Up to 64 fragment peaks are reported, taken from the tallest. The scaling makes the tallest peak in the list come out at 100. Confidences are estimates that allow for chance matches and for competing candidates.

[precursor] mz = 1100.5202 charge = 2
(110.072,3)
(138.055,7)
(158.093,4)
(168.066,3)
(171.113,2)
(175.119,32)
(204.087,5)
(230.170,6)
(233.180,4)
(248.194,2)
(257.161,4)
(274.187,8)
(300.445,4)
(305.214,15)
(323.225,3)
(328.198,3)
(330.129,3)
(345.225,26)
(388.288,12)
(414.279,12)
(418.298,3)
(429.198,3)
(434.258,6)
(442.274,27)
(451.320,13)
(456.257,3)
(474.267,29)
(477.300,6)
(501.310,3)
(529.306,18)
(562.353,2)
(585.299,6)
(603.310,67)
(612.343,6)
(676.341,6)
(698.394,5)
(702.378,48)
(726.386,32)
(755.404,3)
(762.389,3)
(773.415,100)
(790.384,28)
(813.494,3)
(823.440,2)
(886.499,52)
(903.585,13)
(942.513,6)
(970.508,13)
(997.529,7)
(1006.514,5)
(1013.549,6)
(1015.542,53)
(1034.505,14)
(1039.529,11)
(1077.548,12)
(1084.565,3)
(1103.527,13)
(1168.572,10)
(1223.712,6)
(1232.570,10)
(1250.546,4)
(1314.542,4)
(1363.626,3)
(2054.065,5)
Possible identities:
1. (tmtpro)-HSM(ox)NPFC(triox)EIAVEEAVR, 0.90
PTMs: a TMTpro tag on the N-terminus, oxidation on M3 and trioxidation on C7
Theoretical neutral mass: 2199.0261 Da
Bonds covered: 14 of 15
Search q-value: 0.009
Protein match: Electron transfer flavoprotein subunit beta (ETFB, P38117)
Protein positions: 36-51
Observed mass: 2199.026 Da
Fragment assignments:
y(7): 773.415
y(5): 603.310
y(9): 1015.542
y(8): 886.499
y(6): 702.378
b(4)-CH4SO: 726.386
y(1): 175.119
y(4): 474.267
b(4): 790.384
b(1): 442.274
y(3): 345.225
b(2): 529.306
whole tag: 305.214
b(6): 1034.505
b(6)-CH4SO: 970.508
a(1): 414.279
y(2): 274.187
y(9)-H2O: 997.529
b(3)-CH4SO: 612.343
y(5)-H2O: 585.299
b(3): 676.341
a(6): 1006.514
b(8): 1314.542
b(8)-CH4SO: 1250.546
y(1)-NH3: 158.093
y(2)-NH3: 257.161
y(7)-H2O: 755.404
internal AVEE: 429.198
b(9)-CH4SO: 1363.626
y(3)-NH3: 328.198
a(2): 501.310
a(4): 762.389
Imm-H: 110.072
internal EEA: 330.129
y(4)-H2O: 456.257
internal AV: 171.113
b(5)-CH4SO: 823.440

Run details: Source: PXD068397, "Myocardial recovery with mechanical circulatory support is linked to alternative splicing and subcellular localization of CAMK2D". Sample species: Homo sapiens. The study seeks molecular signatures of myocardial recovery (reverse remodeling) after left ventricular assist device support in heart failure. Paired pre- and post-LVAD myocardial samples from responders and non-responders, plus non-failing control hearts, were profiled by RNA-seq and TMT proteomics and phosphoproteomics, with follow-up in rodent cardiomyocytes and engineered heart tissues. Heart tissue reduced/alkylated (TCEP, chloroacetamide), SP3 Lys-C/trypsin digestion, TiO2 then Fe-NTA phosphopeptide enrichment, TMTpro labelling, high-pH reversed-phase fractionation into 12 fractions, nanoLC C18 on Q Exactive HF-X, DDA top15 HCD. Protein cleavage by trypsin. Instrument of acquisition: Q Exactive HF-X. Fragment m/z values are singly charged equivalents where a charge could be assigned, and as recorded otherwise.